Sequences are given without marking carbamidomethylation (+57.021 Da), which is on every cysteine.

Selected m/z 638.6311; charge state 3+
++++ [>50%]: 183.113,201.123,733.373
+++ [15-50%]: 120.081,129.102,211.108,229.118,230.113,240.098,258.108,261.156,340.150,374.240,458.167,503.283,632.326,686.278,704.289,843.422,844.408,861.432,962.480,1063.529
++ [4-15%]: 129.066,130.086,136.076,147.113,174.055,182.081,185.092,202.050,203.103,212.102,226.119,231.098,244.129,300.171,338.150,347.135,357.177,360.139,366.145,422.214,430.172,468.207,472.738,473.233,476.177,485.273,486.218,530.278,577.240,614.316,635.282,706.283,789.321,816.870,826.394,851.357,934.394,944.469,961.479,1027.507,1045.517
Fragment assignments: [(733.373, "y6"), (201.123, "a2"), (962.480, "y8"), (120.081, "imm F"), (861.432, "y7"), (211.108, "b2-H2O"), (632.326, "y5"), (261.156, "y2"), (844.408, "y7-NH3"), (340.150, "b3-H2O"), (503.283, "y4"), (704.289, "b5"), (240.098, "internal EQ-H2O"), (458.167, "internal EQW(+31.99)-H2O"), (374.240, "y3"), (129.102, "y1-H2O"), (229.118, "b2"), (1063.529, "y9"), (686.278, "b5-H2O"), (843.422, "y7-H2O"), (258.108, "internal EQ"), (230.113, "internal TQ"), (147.113, "y1"), (422.214, "y7-H2O²⁺"), (468.207, "b4-H2O"), (944.469, "y8-H2O"), (347.135, "internal QW(+31.99)"), (476.177, "internal EQW(+31.99)"), (360.139, "internal TEE"), (851.357, "b6"), (472.738, "y8-H2O²⁺"), (934.394, "b7-H2O"), (212.102, "internal TQ-H2O"), (357.177, "internal VEQ"), (203.103, "internal TT"), (231.098, "internal TE"), (1045.517, "y9-H2O"), (338.150, "internal W(+31.99)F-CO"), (473.233, "y8-NH3²⁺"), (185.092, "internal TT-H2O"), (130.086, "y1-NH3"), (486.218, "b4"), (244.129, "y2-NH3"), (614.316, "y5-H2O"), (366.145, "internal W(+31.99)F"), (485.273, "y4-H2O")]
Proposed peptide: EVEQW(+31.99)FTTQTEELNK (confidence 90%)
Calculated mass: 1912.8691 Da; Error: +1.3 ppm; Bonds covered: 12 of 14; Protein match: Keratin, type I cuticular Ha1 (KRT31, Q15323); Position in protein: 242-256; Taxon: Homo sapiens; Precursor neutral mass: 1912.871 Da; Order taken from the database: E1-V2, E3-Q4

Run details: The material is from Homo sapiens. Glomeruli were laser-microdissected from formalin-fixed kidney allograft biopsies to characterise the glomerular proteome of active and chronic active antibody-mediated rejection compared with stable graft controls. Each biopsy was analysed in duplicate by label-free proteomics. Recorded for this sample: material: laser-microdissected glomeruli from FFPE kidney allograft biopsy. Proteins were cut into peptides with trypsin. MS used: Orbitrap Fusion Lumos.